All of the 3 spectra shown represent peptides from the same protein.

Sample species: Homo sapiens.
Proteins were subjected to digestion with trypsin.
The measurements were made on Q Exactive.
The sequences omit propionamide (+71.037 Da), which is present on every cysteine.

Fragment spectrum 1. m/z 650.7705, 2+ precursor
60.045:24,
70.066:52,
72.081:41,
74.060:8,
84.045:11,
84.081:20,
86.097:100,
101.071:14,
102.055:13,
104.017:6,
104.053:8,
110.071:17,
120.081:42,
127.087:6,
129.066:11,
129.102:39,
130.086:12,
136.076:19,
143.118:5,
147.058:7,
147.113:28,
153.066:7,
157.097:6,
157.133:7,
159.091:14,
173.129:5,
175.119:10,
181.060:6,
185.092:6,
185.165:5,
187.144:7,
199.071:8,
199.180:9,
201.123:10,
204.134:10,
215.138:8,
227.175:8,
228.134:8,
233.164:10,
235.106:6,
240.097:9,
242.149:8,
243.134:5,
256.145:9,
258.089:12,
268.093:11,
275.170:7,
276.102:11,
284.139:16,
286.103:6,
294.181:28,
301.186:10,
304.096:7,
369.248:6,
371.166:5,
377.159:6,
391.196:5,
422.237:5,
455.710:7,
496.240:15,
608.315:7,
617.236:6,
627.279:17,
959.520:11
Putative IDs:
#1 ECSPWMSDFK | high, 99%
Fragment matches:
  70.066 Imm-P
  120.081 Imm-F
  129.102 y1-H2O
  294.181 y2
  147.113 y1
  60.045 Imm-S
  84.081 Imm-K-NH3
  627.279 y5
  496.240 y4
  159.091 Imm-W
  102.055 a1
  130.086 y1-NH3
  276.102 a2
  84.045 Imm-E-H2O
  104.053 Imm-M
  455.710 y7^2+
  304.096 b2
  617.236 int(PWMSD)
  391.196 y3-H2O

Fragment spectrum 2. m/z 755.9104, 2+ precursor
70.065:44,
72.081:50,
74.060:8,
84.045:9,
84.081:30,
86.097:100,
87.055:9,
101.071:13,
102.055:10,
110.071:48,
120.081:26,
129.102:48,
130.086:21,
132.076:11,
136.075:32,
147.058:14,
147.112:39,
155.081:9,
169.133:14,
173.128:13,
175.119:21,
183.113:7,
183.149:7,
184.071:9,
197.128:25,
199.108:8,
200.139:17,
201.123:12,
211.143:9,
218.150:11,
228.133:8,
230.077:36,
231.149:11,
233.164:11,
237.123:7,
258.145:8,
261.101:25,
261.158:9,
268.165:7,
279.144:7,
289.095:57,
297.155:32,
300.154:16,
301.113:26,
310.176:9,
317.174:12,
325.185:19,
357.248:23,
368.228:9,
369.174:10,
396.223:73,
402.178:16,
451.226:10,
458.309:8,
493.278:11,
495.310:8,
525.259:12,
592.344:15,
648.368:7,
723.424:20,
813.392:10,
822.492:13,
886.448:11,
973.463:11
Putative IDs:
#1 NCISTVVHQGLIR | high, 99%
Fragment matches:
  86.097 Imm-L/I
  289.095 b2
  72.081 Imm-V
  110.071 Imm-H
  261.101 a2
  175.119 y1
  723.424 y6
  402.178 b3
  822.492 y7
  101.071 Imm-Q
  84.045 Imm-Q-NH3
  87.055 a1
  74.060 Imm-T
  458.309 y4

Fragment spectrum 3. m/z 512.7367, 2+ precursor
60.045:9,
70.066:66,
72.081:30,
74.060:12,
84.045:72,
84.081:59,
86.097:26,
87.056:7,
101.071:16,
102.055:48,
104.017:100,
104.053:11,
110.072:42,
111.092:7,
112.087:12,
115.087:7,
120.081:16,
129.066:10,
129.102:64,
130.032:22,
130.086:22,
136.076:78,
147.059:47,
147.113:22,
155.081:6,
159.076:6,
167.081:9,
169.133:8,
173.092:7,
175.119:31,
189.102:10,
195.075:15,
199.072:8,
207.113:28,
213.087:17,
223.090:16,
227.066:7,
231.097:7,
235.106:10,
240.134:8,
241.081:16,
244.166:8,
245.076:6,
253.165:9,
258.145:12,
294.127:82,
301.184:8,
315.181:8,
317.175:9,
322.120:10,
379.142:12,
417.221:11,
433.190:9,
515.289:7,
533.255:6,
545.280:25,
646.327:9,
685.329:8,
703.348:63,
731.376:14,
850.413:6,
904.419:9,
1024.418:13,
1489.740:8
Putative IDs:
#1 CFGTGAAGNR | high, 99%
Fragment matches:
  294.127 a2
  703.348 y8
  147.059 a1
  175.119 y1
  545.280 y6
  120.081 Imm-F
  74.060 Imm-T
  379.142 b3
  112.087 Imm-R-NH3
  417.221 y4
  322.120 b2
  646.327 y7
  87.056 Imm-N
  850.413 y9

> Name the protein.
DNA-dependent protein kinase catalytic subunit (PRKDC, P78527).